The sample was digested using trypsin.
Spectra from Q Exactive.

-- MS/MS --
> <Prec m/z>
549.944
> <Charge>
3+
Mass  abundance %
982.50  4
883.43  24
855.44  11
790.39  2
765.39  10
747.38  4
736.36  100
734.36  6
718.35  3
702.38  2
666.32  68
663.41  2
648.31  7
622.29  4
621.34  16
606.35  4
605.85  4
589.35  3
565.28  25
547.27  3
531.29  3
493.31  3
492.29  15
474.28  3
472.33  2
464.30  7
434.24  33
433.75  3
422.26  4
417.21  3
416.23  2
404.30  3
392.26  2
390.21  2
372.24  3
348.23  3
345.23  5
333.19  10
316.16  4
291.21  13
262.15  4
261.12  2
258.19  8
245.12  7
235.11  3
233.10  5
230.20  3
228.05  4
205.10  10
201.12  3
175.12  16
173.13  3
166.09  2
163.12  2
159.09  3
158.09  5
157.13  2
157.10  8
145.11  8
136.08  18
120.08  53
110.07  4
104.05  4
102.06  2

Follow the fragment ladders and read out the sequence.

Precursor m/z = 549.944, charge = 3+, neutral mass = 1646.810 Da.

y series, C-terminal end first, starting from the mass of water plus a proton (19.018):
y1 175.12: +156.10 = R
y2 262.15: +87.03 = S
y3 333.19: +71.04 = A
y4 434.24: +101.05 = T
y5 565.28: +131.04 = M
y6 666.32: +101.04 = T
y7 765.39: +99.07 = V
Gap between the last y ion and the whole peptide (MH+): 882.43 = an open gap

Starting from a proton (1.007), the b series reads from the N-terminus:
b1 258.19: +257.18 = L/I with the terminal +144.10
b2 345.23: +87.04 = S
b3 492.29: +147.06 = F
b4 621.34: +129.05 = E
b5 736.36: +115.02 = D
b6 883.43: +147.07 = F
b7 982.50: +99.07 = V

Calculated mass 1646.810 Da; matched peptide [iTRAQ4plex]-LSFEDFVTMTASR. The ladders do not distinguish L from I.

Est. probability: 99%
Matched peaks: 102.06 imm. E, 104.05 imm. M, 120.08 imm. F, 145.11 whole tag, 158.09 y1-NH3, 173.13 internal VT-CO, 175.12 y1, 201.12 internal VT, 205.10 internal TM-CO, 230.20 a1, 233.10 internal TM, 235.11 internal SF, 245.12 y2-NH3, 258.19 b1, 262.15 y2, 316.16 y3-NH3, 333.19 y3, 345.23 b2, 416.23 y4-H2O, 417.21 y4-NH3, 434.24 y4, 464.30 a3, 474.28 b3-H2O, 492.29 b3, 547.27 y5-H2O, 565.28 y5, 621.34 b4, 648.31 y6-H2O, 666.32 y6, 718.35 b5-H2O, 736.36 b5, 747.38 y7-H2O, 765.39 y7, 855.44 a6, 883.43 b6, 982.50 b7